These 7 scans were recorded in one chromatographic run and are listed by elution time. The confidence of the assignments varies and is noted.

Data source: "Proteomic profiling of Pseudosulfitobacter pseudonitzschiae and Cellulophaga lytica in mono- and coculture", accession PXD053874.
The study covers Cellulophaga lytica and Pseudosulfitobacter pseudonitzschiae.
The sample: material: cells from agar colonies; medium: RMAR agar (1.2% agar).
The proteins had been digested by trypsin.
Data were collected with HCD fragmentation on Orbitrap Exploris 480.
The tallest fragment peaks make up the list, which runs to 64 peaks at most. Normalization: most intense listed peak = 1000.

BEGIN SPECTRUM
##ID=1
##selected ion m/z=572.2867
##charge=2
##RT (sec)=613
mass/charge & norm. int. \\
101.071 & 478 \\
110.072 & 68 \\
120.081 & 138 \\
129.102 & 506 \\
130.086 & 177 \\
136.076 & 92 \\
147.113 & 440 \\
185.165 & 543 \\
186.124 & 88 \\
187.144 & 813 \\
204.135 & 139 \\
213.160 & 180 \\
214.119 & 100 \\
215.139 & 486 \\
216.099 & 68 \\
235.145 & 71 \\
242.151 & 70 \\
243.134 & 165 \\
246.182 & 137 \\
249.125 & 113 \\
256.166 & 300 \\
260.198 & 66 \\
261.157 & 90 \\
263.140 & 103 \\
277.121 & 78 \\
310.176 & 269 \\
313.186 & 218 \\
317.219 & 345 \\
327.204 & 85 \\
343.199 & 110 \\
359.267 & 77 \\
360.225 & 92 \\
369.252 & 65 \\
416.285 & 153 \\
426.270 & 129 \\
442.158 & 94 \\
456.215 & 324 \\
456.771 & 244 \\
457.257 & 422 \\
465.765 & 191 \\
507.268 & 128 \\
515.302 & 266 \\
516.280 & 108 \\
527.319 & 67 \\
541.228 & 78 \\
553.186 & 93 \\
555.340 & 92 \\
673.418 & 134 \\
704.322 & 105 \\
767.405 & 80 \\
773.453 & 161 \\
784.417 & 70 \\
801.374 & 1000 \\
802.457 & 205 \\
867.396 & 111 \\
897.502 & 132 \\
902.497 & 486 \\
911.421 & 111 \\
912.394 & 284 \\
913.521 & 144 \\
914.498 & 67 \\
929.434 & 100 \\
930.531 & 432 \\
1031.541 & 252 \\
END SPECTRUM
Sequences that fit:
1. TIQPNDDVNK (prob. 99%)
Precursor mass error: +1.8 ppm
Matched intensity: 38%
Order not shown by the fragments: T1-I2, N5-D7
Peak labels: 101.071 (immonium Q), 129.102 (y(1)-H2O), 130.086 (y(1)-NH3), 147.113 (y(1)), 187.144 (a(2)), 215.139 (b(2)), 261.157 (y(2)), 343.199 (b(3)), 360.225 (y(3)), 442.158 (internal PNDD), 456.215 (y(8)-H2O++), 541.228 (internal PNDDV), 704.322 (y(6)), 801.374 (y(7)), 911.421 (y(8)-H2O), 929.434 (y(8))

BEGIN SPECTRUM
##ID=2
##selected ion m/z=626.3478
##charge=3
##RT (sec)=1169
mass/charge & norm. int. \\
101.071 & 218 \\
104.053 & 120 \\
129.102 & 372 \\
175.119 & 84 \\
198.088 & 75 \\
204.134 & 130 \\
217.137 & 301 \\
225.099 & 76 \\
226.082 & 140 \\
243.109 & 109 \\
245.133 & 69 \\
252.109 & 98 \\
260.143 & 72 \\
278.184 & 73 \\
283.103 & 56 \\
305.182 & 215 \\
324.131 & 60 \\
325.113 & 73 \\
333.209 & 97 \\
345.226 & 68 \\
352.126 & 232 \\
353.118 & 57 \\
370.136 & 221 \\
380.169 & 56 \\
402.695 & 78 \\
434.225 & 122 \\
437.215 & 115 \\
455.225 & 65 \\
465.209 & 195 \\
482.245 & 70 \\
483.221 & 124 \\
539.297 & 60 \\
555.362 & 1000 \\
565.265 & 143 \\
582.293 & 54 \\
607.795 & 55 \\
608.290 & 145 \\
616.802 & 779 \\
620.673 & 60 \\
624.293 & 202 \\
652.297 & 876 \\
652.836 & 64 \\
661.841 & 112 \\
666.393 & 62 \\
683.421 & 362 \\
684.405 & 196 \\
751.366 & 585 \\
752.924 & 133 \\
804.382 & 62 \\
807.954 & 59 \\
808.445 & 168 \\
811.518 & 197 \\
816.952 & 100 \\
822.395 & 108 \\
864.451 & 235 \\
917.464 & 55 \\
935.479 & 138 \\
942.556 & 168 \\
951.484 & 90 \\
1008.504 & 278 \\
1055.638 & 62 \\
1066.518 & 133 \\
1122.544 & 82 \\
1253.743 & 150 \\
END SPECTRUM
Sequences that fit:
1. MIQHNPTIMKQPIAVR (prob. 99%)
Precursor mass error: +2.2 ppm
Matched intensity: 43%
Order not shown by the fragments: M1-I2, H4-N5, P6-T7, P12-I13, A14-V15
Peak labels: 101.071 (immonium Q), 104.053 (immonium M), 175.119 (y(1)), 217.137 (a(2)), 245.133 (b(2)), 252.109 (internal HN), 260.143 (internal MK), 278.184 (y(5)++), 345.226 (y(3)), 380.169 (internal QHN), 402.695 (b(7)-H2O++), 555.362 (y(5)), 620.673 (precursor-NH3+++), 624.293 (b(5)), 652.836 (b(11)-H2O++), 661.841 (b(11)++), 666.393 (y(6)-NH3), 683.421 (y(6)), 752.924 (y(13)++), 804.382 (b(7)-H2O), 807.954 (y(14)-H2O++), 808.445 (y(14)-NH3++), 811.518 (y(7)), 816.952 (y(14)++), 822.395 (b(7)), 917.464 (b(8)-H2O), 935.479 (b(8)), 942.556 (y(8)), 1055.638 (y(9)), 1066.518 (b(9)), 1253.743 (y(11))
Likely co-fragmented peptide: QNGSLVSMETGK (2+), giving 204.134 (y(2)), 243.109 (b(2)), 305.182 (y(3)), 434.225 (y(4)), 565.265 (y(5)), 652.297 (y(6)), 751.366 (y(7)), 864.451 (y(8)), 951.484 (y(9)), 1008.504 (y(10)), 1122.544 (y(11))

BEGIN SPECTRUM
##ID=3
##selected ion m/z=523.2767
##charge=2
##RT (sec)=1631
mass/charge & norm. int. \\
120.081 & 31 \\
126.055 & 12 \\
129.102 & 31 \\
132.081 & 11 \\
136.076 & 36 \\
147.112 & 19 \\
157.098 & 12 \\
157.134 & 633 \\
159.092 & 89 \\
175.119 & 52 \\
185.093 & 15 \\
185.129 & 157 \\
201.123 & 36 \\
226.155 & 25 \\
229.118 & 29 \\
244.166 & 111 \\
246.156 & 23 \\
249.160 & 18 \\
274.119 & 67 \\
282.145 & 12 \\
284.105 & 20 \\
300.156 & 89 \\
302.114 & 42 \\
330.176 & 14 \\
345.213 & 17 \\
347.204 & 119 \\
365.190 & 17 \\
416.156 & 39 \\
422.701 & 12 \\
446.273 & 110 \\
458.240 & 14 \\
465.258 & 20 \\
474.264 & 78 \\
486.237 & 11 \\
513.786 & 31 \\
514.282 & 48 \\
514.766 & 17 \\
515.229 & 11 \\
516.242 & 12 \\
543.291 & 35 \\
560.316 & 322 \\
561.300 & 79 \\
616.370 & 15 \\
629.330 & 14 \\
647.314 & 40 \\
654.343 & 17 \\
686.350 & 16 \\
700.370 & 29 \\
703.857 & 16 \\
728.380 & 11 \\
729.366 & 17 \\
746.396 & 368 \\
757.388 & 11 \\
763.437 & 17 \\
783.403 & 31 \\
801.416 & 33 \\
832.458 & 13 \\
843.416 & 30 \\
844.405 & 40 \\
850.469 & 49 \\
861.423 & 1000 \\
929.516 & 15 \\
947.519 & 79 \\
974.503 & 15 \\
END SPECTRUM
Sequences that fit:
1. AIDWNVTAR (prob. 99%)
Precursor mass error: +3.4 ppm
Matched intensity: 76%
Order not shown by the fragments: none
Peak labels: 157.134 (a(2)), 159.092 (immonium W), 175.119 (y(1)), 185.129 (b(2)), 201.123 (internal VT), 229.118 (internal ID), 246.156 (y(2)), 274.119 (internal DW-CO), 282.145 (b(3)-H2O), 300.156 (b(3)), 302.114 (internal DW), 330.176 (y(3)-NH3), 347.204 (y(3)), 365.190 (y(6)-NH3++), 416.156 (internal DWN), 422.701 (y(7)-NH3++), 446.273 (y(4)), 458.240 (a(4)), 486.237 (b(4)), 514.766 (precursor-NH3++), 515.229 (internal DWNV), 543.291 (y(5)-NH3), 560.316 (y(5)), 728.380 (y(6)-H2O), 729.366 (y(6)-NH3), 746.396 (y(6)), 843.416 (y(7)-H2O), 861.423 (y(7)), 974.503 (y(8))

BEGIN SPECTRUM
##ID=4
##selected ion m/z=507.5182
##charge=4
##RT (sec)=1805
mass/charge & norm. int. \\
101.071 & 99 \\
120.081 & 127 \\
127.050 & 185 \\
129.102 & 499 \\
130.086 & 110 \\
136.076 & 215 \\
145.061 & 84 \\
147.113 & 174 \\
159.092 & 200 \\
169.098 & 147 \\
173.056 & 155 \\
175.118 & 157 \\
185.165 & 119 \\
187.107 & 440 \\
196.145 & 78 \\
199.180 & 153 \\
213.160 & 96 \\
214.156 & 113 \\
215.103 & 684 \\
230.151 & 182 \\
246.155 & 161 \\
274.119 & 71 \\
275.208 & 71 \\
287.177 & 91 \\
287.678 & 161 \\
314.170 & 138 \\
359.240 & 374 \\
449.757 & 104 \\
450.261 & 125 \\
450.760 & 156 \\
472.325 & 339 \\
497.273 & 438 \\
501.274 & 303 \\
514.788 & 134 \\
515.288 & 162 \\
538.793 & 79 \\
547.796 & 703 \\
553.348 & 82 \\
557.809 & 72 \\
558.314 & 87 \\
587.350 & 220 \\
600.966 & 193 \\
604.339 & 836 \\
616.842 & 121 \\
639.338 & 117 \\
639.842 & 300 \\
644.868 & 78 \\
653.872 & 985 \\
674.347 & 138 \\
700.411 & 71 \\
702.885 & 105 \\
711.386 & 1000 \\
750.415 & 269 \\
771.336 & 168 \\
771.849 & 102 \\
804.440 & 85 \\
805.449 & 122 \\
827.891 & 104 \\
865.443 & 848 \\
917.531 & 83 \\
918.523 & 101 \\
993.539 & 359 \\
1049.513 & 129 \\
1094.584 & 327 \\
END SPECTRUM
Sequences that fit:
1. IIFADHDIDDDERVLIK (prob. 60%)
2. anything else (prob. 40%)
Peak labels: 120.081 (immonium F), 129.102 (y(1)-H2O), 130.086 (y(1)-NH3), 147.113 (y(1)), 199.180 (a(2)), 600.966 (y(15)+++), 827.891 (b(14)++)

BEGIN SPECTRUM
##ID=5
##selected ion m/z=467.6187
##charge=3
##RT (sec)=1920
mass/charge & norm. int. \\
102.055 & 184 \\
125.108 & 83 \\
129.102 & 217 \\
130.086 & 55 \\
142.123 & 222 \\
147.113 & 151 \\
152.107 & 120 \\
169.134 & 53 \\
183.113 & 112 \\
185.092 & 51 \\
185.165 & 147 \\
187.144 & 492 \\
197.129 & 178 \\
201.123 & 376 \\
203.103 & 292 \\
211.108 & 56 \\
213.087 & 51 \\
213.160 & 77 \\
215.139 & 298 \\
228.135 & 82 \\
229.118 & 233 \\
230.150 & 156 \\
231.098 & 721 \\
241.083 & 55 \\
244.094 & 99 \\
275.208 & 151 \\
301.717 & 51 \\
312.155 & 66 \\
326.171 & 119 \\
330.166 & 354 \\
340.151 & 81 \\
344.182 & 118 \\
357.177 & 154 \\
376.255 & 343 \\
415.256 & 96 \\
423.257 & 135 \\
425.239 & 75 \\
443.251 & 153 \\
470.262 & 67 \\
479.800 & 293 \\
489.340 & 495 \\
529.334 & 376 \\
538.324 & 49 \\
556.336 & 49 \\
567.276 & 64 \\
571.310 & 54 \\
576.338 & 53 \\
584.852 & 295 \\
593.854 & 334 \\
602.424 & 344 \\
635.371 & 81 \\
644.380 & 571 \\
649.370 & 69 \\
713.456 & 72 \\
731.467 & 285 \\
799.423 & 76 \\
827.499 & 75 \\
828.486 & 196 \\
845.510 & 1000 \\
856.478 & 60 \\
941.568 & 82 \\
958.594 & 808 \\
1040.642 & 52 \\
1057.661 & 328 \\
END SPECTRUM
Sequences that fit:
1. LTEVINELLTKK (prob. 99%)
Precursor mass error: +4.0 ppm
Matched intensity: 92%
Order not shown by the fragments: none
Peak labels: 102.055 (immonium E), 129.102 (y(1)-H2O), 130.086 (y(1)-NH3), 147.113 (y(1)), 185.165 (internal VI-CO), 187.144 (a(2)), 197.129 (b(2)-H2O), 201.123 (internal EV-CO), 203.103 (internal TE-CO), 211.108 (internal EV-H2O), 213.087 (internal TE-H2O), 213.160 (internal VI), 215.139 (b(2)), 228.135 (internal IN), 229.118 (internal EV), 230.150 (internal TK), 231.098 (internal TE), 244.094 (internal NE), 275.208 (y(2)), 301.717 (y(5)++), 312.155 (internal TEV-H2O), 326.171 (b(3)-H2O), 330.166 (internal TEV), 344.182 (b(3)), 357.177 (internal INE), 376.255 (y(3)), 415.256 (a(4)), 423.257 (y(7)++), 425.239 (b(4)-H2O), 443.251 (b(4)), 470.262 (internal INEL), 479.800 (y(8)++), 489.340 (y(4)), 529.334 (y(9)++), 538.324 (b(5)-H2O), 556.336 (b(5)), 584.852 (y(10)-H2O++), 593.854 (y(10)++), 602.424 (y(5)), 635.371 (y(11)-H2O++), 644.380 (y(11)++), 713.456 (y(6)-H2O), 731.467 (y(6)), 799.423 (b(7)), 827.499 (y(7)-H2O), 828.486 (y(7)-NH3), 845.510 (y(7)), 941.568 (y(8)-NH3), 958.594 (y(8)), 1040.642 (y(9)-NH3), 1057.661 (y(9))

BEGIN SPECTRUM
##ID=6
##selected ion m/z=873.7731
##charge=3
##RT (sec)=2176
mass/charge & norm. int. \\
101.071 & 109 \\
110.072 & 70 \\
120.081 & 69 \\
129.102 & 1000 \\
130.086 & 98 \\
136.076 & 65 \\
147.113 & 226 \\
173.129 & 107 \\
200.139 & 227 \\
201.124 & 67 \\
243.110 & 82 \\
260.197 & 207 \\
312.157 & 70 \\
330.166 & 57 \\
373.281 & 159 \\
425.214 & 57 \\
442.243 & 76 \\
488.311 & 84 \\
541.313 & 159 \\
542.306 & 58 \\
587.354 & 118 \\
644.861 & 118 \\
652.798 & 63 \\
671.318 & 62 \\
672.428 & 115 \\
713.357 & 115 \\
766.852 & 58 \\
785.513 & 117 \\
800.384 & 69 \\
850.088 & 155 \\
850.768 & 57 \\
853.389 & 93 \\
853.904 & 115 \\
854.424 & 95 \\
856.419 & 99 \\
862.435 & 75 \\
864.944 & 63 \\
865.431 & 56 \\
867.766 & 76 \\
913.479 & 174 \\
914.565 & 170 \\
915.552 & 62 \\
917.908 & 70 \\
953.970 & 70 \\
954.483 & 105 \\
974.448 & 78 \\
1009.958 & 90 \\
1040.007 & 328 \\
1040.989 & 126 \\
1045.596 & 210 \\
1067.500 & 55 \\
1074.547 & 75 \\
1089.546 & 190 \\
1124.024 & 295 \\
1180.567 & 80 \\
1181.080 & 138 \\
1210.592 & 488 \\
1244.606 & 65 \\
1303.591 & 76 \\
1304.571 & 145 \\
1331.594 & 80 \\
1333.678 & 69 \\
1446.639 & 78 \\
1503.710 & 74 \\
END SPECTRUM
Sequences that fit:
1. AKGGQVGDSIC[+71.0371]EDDKMELALDILK (prob. 90%)
Peak labels: 101.071 (immonium Q), 120.081 (b(3)-H2O++), 129.102 (y(1)-H2O), 130.086 (y(1)-NH3), 147.113 (y(1)), 173.129 (internal SI-CO), 200.139 (b(2)), 201.124 (internal SI), 243.110 (internal GGQ), 260.197 (y(2)), 373.281 (y(3)), 425.214 (b(5)-NH3), 442.243 (b(5)), 488.311 (y(4)), 541.313 (b(6)), 587.354 (y(10)++), 644.861 (y(11)++), 672.428 (y(6)), 713.357 (b(8)), 785.513 (y(7)), 800.384 (b(9)), 853.389 (b(16)++), 853.904 (y(14)++), 867.766 (precursor-H2O+++), 913.479 (b(10)), 914.565 (y(8)), 917.908 (b(17)++), 953.970 (y(16)++), 974.448 (b(18)++), 1009.958 (b(19)++), 1040.007 (y(18)++), 1045.596 (y(9)), 1089.546 (y(19)++), 1124.024 (b(21)++), 1180.567 (b(22)++), 1210.592 (y(22)++), 1303.591 (a(13)), 1331.594 (b(13)), 1446.639 (b(14))

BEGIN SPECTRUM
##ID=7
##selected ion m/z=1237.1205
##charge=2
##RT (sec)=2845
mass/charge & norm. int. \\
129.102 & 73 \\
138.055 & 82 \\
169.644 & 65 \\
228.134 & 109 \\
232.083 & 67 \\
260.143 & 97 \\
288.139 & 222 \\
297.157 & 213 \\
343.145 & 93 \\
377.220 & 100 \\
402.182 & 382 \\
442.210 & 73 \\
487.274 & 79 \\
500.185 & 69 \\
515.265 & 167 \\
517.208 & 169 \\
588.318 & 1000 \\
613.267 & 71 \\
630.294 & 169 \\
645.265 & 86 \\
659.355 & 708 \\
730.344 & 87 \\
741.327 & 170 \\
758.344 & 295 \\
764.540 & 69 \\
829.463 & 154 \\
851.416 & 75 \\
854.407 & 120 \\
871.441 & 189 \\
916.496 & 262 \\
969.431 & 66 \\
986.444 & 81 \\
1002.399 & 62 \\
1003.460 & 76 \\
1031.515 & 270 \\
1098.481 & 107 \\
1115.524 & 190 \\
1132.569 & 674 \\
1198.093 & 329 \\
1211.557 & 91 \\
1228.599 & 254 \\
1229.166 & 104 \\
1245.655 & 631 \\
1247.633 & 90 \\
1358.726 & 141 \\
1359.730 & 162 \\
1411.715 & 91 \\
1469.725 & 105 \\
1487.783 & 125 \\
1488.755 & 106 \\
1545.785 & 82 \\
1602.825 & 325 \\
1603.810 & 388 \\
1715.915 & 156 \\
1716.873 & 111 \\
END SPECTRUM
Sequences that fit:
1. IC[+71.0371]NLDQIDEIITDSGIAPNMVK (prob. 90%)
Peak labels: 129.102 (y(1)-H2O), 228.134 (internal NL), 260.143 (a(2)), 288.139 (b(2)), 343.145 (internal PNM), 377.220 (y(3)), 402.182 (b(3)), 442.210 (internal PNMV), 487.274 (a(4)), 515.265 (b(4)), 517.208 (internal C[+71.0371]NLD), 588.318 (y(5)), 613.267 (b(5)-NH3), 630.294 (b(5)), 659.355 (y(6)), 741.327 (b(6)-NH3), 758.344 (b(6)), 829.463 (y(8)), 854.407 (b(7)-NH3), 871.441 (b(7)), 916.496 (y(9)), 969.431 (b(8)-NH3), 1031.515 (y(10)), 1098.481 (b(9)-NH3), 1115.524 (b(9)), 1132.569 (y(11)), 1211.557 (b(10)-NH3), 1228.599 (b(10)), 1245.655 (y(12)), 1358.726 (y(13)), 1359.730 (y(13) iso1), 1487.783 (y(14)), 1602.825 (y(15)), 1715.915 (y(16))